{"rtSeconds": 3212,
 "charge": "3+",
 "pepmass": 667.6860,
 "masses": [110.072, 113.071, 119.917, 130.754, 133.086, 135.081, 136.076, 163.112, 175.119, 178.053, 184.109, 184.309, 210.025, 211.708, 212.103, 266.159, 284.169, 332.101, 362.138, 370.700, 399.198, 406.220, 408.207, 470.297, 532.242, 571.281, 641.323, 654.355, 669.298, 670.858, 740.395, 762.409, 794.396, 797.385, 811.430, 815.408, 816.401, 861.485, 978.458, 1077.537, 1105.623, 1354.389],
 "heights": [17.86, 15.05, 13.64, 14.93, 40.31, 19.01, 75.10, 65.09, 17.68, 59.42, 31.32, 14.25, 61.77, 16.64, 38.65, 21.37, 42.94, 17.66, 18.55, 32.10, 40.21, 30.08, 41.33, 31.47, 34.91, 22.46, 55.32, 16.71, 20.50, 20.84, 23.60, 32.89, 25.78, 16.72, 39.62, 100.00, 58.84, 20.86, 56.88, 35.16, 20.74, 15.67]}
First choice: no peptide assigned
Neutral mass: 2000.036 Da

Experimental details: Proteolytic enzyme: trypsin. Measured on Q Exactive (HCD).